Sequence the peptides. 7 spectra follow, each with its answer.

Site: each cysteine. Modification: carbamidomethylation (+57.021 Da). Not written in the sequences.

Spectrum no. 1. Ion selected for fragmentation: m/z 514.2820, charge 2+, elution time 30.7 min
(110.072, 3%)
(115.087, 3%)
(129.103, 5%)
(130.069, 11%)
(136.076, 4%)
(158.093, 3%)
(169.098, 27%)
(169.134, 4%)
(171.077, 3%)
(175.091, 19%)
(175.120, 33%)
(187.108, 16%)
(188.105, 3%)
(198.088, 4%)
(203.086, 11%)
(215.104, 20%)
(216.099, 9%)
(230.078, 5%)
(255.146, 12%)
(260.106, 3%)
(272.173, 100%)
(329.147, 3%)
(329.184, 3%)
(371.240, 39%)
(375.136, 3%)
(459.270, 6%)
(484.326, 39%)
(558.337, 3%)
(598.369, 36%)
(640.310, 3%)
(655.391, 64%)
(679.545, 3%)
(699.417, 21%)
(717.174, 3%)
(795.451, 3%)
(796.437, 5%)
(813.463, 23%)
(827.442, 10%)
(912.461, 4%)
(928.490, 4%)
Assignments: 175.120: y1 +R, 272.173: y2 +P, 371.240: y3 +V, 484.326: y4 +L, 598.369: y5 +N, 699.417: y6 +T, 813.463: y7 +N, 928.490: y8 +D, 215.104: b2 +VD, 329.147: b3 +N, 158.093: y1-NH3, 255.146: y2-NH3, 795.451: y7-H2O, 796.437: y7-NH3, 187.108: a2, 188.105: internal NT-CO, 198.088: internal NT-H2O, 216.099: internal NT, 230.078: internal DN, 329.184: internal TNL
Suggested sequence: VDNTNLVPR
How sure: secure
Mods: none; Theoretical neutral mass: 1026.5458 Da; Error: +3.5 ppm; Protein's organism: Homo sapiens; Neutral mass: 1026.549 Da

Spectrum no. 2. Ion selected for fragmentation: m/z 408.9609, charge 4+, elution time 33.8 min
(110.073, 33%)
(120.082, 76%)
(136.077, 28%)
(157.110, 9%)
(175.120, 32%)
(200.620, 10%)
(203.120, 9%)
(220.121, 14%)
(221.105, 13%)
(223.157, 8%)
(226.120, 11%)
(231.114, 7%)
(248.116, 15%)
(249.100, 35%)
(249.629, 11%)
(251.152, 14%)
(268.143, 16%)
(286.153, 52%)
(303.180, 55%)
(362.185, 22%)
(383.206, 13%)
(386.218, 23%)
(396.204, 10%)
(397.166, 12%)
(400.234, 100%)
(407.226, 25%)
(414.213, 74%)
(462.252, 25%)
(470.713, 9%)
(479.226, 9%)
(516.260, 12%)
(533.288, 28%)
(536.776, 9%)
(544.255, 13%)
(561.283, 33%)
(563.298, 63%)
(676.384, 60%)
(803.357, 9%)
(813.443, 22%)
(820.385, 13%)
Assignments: 175.120: y1 +R, 303.180: y2 +Q, 400.234: y3 +P, 200.620: y3 2+, 563.298: y4 +Y, 676.384: y5 +L, 813.443: y6 +H, 407.226: y6 2+, 536.776: y8 2+ +MQ, 286.153: b2 +RE, 414.213: b3 +Q, 561.283: b4 +F, 820.385: b6 +MQ, 479.226: b7 2+ +H, 157.110: y1-H2O, 383.206: y3-NH3, 268.143: b2-H2O, 396.204: b3-H2O, 544.255: b4-NH3, 803.357: b6-NH3, 470.713: b7-NH3 2+, 386.218: a3, 533.288: a4, 223.157: internal HL-CO, 226.120: internal PQ, 251.152: internal HL, 397.166: internal MQH, 110.073: imm. H, 120.082: imm. F, 136.077: imm. Y
Suggested sequence: REQFMQHLYPQR
How sure: secure
Mods: none; Theoretical neutral mass: 1631.7991 Da; Error: +9.4 ppm; Protein's organism: Homo sapiens; Neutral mass: 1631.814 Da

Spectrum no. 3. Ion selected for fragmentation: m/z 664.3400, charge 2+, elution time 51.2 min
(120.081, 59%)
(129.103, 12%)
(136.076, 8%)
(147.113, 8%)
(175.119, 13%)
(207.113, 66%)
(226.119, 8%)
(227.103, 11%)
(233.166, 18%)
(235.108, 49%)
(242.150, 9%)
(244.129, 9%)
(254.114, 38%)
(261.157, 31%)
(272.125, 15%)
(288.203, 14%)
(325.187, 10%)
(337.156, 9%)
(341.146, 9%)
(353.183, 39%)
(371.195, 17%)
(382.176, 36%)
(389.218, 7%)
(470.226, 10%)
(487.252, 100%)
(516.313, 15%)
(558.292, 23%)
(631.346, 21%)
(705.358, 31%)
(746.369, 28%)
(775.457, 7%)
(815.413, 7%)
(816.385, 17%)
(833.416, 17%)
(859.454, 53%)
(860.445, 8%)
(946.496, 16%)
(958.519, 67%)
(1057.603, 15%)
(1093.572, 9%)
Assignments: 147.113: y1 +K, 261.157: y2 +N, 487.252: y4 +PE, 558.292: y5 +A, 705.358: y6 +F, 353.183: y6 2+, 833.416: y7 +Q, 946.496: y8 +L, 1093.572: y9 +F, 235.108: b2 +SF, 382.176: b3 +F, 129.103: y1-H2O, 244.129: y2-NH3, 470.226: y4-NH3, 815.413: y7-H2O, 816.385: y7-NH3, 207.113: a2, 227.103: internal PE, 242.150: internal LQ, 341.146: internal PEN, 389.218: internal FLQ, 120.081: imm. F
Suggested sequence: SFFLQFAPENK
How sure: secure
Mods: none; Theoretical neutral mass: 1326.6608 Da; Error: +3.5 ppm; Protein's organism: Homo sapiens; Neutral mass: 1326.665 Da

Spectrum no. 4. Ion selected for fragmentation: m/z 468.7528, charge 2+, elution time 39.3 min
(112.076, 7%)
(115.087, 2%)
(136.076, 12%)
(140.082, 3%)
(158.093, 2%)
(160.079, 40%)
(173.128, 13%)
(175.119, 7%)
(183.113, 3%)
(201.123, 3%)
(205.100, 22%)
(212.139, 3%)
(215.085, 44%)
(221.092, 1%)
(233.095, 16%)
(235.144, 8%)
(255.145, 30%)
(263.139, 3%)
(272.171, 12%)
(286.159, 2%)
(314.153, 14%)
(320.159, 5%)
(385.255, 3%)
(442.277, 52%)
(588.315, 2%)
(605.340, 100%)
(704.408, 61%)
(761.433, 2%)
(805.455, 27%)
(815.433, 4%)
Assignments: 175.119: y1 +R, 272.171: y2 +P, 385.255: y3 +L, 442.277: y4 +G, 605.340: y5 +Y, 704.408: y6 +V, 805.455: y7 +T, 233.095: b2 +MT, 158.093: y1-NH3, 255.145: y2-NH3, 588.315: y5-NH3, 215.085: b2-H2O, 314.153: b3-H2O, 205.100: a2, 173.128: internal TV-CO, 183.113: internal TV-H2O, 201.123: internal TV, 221.092: internal YG, 235.144: internal VY-CO, 263.139: internal VY, 320.159: internal VYG, 136.076: imm. Y
Suggested sequence: MTVYGLPR
How sure: secure
Mods: none; Theoretical neutral mass: 935.4899 Da; Error: +1.3 ppm; Protein's organism: Homo sapiens; Neutral mass: 935.491 Da

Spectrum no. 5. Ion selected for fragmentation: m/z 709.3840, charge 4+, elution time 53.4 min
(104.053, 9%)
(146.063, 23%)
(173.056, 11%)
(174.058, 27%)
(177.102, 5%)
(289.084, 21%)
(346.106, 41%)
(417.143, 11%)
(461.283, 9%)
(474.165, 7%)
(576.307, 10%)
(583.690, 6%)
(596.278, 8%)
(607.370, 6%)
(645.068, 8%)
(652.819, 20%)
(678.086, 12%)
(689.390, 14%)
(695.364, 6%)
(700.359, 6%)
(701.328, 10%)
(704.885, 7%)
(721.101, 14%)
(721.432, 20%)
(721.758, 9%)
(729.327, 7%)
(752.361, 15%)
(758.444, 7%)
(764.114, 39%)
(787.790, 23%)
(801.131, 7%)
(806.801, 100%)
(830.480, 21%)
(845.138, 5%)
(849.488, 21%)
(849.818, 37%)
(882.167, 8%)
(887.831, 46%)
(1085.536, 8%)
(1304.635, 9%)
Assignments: 583.690: y15 3+, 607.370: y16 3+ +A, 645.068: y17 3+ +L, 678.086: y18 3+ +V, 721.101: y19 3+ +E, 764.114: y20 3+ +E, 787.790: y21 3+ +A, 806.801: y22 3+ +G, 830.480: y23 3+ +A, 849.488: y24 3+ +G, 887.831: y25 3+ +D, 174.058: b1 +[Acetyl]-M, 289.084: b2 +D, 346.106: b3 +G, 417.143: b4 +A, 474.165: b5 +G, 146.063: a1, 704.885: p-H2O 4+, 173.056: internal DG, 104.053: imm. M, 721.432: y19 3+ 13C, 849.818: y24 3+ 13C
Suggested sequence: [Acetyl]-MDGAGAEEVLAPLRLAVRQQGDLVRK
How sure: probable
Mods: acetylation on the N-terminus; Theoretical neutral mass: 2833.5232 Da; Error: -5.8 ppm; Protein's organism: Homo sapiens; Neutral mass: 2833.507 Da

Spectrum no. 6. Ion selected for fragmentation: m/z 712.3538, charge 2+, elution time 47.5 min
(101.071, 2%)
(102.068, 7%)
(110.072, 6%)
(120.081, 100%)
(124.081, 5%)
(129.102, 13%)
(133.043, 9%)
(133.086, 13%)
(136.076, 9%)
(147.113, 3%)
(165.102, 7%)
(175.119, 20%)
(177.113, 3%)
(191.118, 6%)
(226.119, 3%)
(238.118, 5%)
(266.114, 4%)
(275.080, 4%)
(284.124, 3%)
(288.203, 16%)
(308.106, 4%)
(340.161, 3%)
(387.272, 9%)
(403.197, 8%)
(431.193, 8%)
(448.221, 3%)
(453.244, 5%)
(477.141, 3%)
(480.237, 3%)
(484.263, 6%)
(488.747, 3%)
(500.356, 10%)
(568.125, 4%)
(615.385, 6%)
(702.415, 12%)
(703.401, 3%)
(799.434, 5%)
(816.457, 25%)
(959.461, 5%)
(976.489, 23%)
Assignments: 175.119: y1 +R, 288.203: y2 +I, 387.272: y3 +V, 500.356: y4 +L, 615.385: y5 +D, 702.415: y6 +S, 816.457: y7 +N, 976.489: y8 +C, 488.747: y8 2+, 448.221: b4, 799.434: y7-NH3, 959.461: y8-NH3, 480.237: y8-NH3 2+, 284.124: b3-NH3, 431.193: b4-NH3, 101.071: a1, 275.080: internal CN, 308.106: internal FC, 477.141: internal CNSD, 120.081: imm. F, 133.043: imm. C(cam)
Suggested sequence: QTAFCNSDLVIR
How sure: secure
Mods: only the fixed ones; Theoretical neutral mass: 1422.6925 Da; Error: +0.3 ppm; Protein's organism: Homo sapiens; Neutral mass: 1422.693 Da

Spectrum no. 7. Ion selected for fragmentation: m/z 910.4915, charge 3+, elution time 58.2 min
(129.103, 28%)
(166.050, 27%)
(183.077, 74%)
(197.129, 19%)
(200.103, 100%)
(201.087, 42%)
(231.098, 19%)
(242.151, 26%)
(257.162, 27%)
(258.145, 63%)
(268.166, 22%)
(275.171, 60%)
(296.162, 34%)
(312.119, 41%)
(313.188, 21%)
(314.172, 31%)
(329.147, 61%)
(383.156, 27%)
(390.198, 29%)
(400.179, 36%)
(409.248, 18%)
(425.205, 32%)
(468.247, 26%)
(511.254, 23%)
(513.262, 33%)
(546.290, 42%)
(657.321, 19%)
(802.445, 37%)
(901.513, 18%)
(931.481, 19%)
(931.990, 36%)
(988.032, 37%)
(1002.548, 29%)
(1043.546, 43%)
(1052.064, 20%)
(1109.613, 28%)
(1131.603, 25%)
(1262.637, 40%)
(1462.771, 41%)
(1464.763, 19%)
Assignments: 275.171: y2 +QK, 390.198: y3 +D, 546.290: y5 +GV, 802.445: y7 +KQ, 901.513: y8 +V, 1002.548: y9 +T, 1131.603: y10 +E, 1262.637: y11 +M, 1462.771: y13 +SL, 129.103: y1-H2O, 257.162: y2-H2O, 258.145: y2-NH3, 657.321: y6-NH3, 296.162: internal EAL-H2O, 314.172: internal EAL
Suggested sequence: [Carbamyl]-QEALLQLSQVLSLMETVKQGVDQK at M+1
How sure: probable
Mods: carbamylation on the N-terminus; Theoretical neutral mass: 2727.4477 Da; Protein's organism: Homo sapiens; Neutral mass: 2728.453 Da (M+1 peak)

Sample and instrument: The sample under study is from Homo sapiens. For these spectra the fragmentation method was HCD.